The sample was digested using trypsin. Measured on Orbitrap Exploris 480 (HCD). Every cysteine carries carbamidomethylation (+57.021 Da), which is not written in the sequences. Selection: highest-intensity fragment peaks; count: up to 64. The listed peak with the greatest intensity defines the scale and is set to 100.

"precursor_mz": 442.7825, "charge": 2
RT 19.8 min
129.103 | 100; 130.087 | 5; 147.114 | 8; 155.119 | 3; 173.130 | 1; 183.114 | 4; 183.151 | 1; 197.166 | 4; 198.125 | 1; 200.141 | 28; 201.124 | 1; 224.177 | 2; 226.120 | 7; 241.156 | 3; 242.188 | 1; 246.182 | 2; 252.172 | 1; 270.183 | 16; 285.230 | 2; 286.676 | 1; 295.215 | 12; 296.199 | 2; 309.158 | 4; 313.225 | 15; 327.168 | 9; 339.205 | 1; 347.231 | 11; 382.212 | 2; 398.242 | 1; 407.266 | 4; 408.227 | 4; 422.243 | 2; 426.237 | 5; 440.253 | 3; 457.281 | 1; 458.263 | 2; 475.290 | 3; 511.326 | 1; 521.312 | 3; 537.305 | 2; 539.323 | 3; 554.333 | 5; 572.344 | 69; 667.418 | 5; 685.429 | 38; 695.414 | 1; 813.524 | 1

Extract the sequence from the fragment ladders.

The 2+ precursor at m/z 442.7825 corresponds to a neutral mass of 883.550 Da.

From the C-terminus, the y series, with water plus one proton (19.018) as its origin:
y1 147.114: +128.096 = K
y2 246.182: +99.068 = V
y3 347.231: +101.049 = T
y4 475.290: +128.059 = Q
y5 572.344: +97.054 = P
y6 685.429: +113.085 = L/I
y7 813.524: +128.095 = K
The last y ion falls 71.03 short of MH+, which corresponds to A

b ladder as read from the N-terminus, with a proton (1.007) as the base:
b2 200.141: +199.134 = possibly A + K (order not shown)
b3 313.225: +113.084 = L/I

The peptide that matches is AKLPQTVK, with a calculated mass of 883.549 Da. The steps do not tell L from I, so the letters chosen there are not shown by the ladders.

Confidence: high
Peak assignments: 147.114 -> y1 | 246.182 -> y2 | 347.231 -> y3 | 475.290 -> y4 | 572.344 -> y5 | 286.676 -> y5^2 | 685.429 -> y6 | 813.524 -> y7 | 407.266 -> y7^2 | 200.141 -> b2 | 313.225 -> b3 | 129.103 -> y1-H2O | 130.087 -> y1-NH3 | 457.281 -> y4-H2O | 458.263 -> y4-NH3 | 554.333 -> y5-H2O | 667.418 -> y6-H2O | 183.114 -> b2-NH3 | 295.215 -> b3-H2O | 296.199 -> b3-NH3 | 521.312 -> b5-NH3 | 285.230 -> a3 | 173.130 -> internal TV-CO | 198.125 -> internal PQ-CO | 201.124 -> internal TV | 226.120 -> internal PQ | 242.188 -> internal KL | 309.158 -> internal PQT-H2O | 327.168 -> internal PQT | 339.205 -> internal LPQ | 426.237 -> internal PQTV | 440.253 -> internal LPQT